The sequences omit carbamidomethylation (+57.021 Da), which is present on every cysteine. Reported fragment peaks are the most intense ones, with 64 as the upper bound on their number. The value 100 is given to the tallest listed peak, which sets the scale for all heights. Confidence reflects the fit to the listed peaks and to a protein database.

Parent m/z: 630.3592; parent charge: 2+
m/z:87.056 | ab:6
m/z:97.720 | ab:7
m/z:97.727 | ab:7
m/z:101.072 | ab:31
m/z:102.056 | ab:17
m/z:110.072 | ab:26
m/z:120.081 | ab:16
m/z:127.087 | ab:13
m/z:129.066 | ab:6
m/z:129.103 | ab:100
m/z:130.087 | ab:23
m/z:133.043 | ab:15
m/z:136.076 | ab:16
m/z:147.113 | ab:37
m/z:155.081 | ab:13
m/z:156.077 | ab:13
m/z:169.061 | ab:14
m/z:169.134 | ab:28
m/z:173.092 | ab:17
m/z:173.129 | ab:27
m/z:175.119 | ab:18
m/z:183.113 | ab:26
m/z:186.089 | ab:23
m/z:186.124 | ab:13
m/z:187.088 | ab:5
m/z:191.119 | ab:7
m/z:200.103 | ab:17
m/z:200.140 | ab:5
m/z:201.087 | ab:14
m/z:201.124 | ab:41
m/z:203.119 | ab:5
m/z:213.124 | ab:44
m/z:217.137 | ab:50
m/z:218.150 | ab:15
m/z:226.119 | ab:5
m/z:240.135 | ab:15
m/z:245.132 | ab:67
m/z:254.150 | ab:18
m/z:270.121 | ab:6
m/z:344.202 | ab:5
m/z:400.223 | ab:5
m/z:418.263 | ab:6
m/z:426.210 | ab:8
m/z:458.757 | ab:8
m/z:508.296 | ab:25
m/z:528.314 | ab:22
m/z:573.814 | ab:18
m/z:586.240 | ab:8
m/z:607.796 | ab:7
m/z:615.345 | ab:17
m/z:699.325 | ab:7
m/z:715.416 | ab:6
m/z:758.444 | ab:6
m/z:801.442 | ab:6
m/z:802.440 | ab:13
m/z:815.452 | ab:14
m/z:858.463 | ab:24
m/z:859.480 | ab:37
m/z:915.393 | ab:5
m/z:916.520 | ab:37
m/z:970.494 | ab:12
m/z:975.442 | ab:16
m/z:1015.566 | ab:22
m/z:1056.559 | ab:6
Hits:
1) IMVTGKPDTVAK 0.99
Modified residues: none
Elemental formula: C55H98N14O17S
Calculated monoisotopic mass: 1258.6955 Da
Precursor error: +6.6 ppm
Organism: Nematostella vectensis
Precursor neutral mass: 1258.704 Da
Order not fixed by the main ion series: K6-D8, T9-V10
Assignments:
m/z:87.056 | ab:6 | ion:unassigned
m/z:97.720 | ab:7 | ion:unassigned
m/z:97.727 | ab:7 | ion:unassigned
m/z:101.072 | ab:31 | ion:unassigned
m/z:102.056 | ab:17 | ion:unassigned
m/z:110.072 | ab:26 | ion:unassigned
m/z:120.081 | ab:16 | ion:unassigned
m/z:127.087 | ab:13 | ion:unassigned
m/z:129.066 | ab:6 | ion:unassigned
m/z:129.103 | ab:100 | ion:y1-H2O
m/z:130.087 | ab:23 | ion:y1-NH3
m/z:133.043 | ab:15 | ion:unassigned
m/z:136.076 | ab:16 | ion:unassigned
m/z:147.113 | ab:37 | ion:y1
m/z:155.081 | ab:13 | ion:unassigned
m/z:156.077 | ab:13 | ion:unassigned
m/z:169.061 | ab:14 | ion:unassigned
m/z:169.134 | ab:28 | ion:unassigned
m/z:173.092 | ab:17 | ion:unassigned
m/z:173.129 | ab:27 | ion:unassigned
m/z:175.119 | ab:18 | ion:unassigned
m/z:183.113 | ab:26 | ion:unassigned
m/z:186.089 | ab:23 | ion:unassigned
m/z:186.124 | ab:13 | ion:unassigned
m/z:187.088 | ab:5 | ion:unassigned
m/z:191.119 | ab:7 | ion:unassigned
m/z:200.103 | ab:17 | ion:unassigned
m/z:200.140 | ab:5 | ion:y2-H2O
m/z:201.087 | ab:14 | ion:unassigned
m/z:201.124 | ab:41 | ion:y2-NH3
m/z:203.119 | ab:5 | ion:unassigned
m/z:213.124 | ab:44 | ion:unassigned
m/z:217.137 | ab:50 | ion:a2
m/z:218.150 | ab:15 | ion:y2
m/z:226.119 | ab:5 | ion:unassigned
m/z:240.135 | ab:15 | ion:unassigned
m/z:245.132 | ab:67 | ion:b2
m/z:254.150 | ab:18 | ion:unassigned
m/z:270.121 | ab:6 | ion:unassigned
m/z:344.202 | ab:5 | ion:b3
m/z:400.223 | ab:5 | ion:unassigned
m/z:418.263 | ab:6 | ion:y4
m/z:426.210 | ab:8 | ion:unassigned
m/z:458.757 | ab:8 | ion:y9²⁺
m/z:508.296 | ab:25 | ion:y10²⁺
m/z:528.314 | ab:22 | ion:unassigned
m/z:573.814 | ab:18 | ion:y11²⁺
m/z:586.240 | ab:8 | ion:unassigned
m/z:607.796 | ab:7 | ion:unassigned
m/z:615.345 | ab:17 | ion:unassigned
m/z:699.325 | ab:7 | ion:unassigned
m/z:715.416 | ab:6 | ion:unassigned
m/z:758.444 | ab:6 | ion:y7
m/z:801.442 | ab:6 | ion:unassigned
m/z:802.440 | ab:13 | ion:unassigned
m/z:815.452 | ab:14 | ion:y8
m/z:858.463 | ab:24 | ion:unassigned
m/z:859.480 | ab:37 | ion:unassigned
m/z:915.393 | ab:5 | ion:unassigned
m/z:916.520 | ab:37 | ion:y9
m/z:970.494 | ab:12 | ion:unassigned
m/z:975.442 | ab:16 | ion:unassigned
m/z:1015.566 | ab:22 | ion:y10
m/z:1056.559 | ab:6 | ion:unassigned

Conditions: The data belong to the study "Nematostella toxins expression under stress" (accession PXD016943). Material from Nematostella vectensis was analysed. Conditions of this sample: material: whole polyps (3 females pooled); strain: North Carolina population; treatment: control (20 °C, normal conditions). Protease: trypsin. Instrument and fragmentation method: Q Exactive, HCD.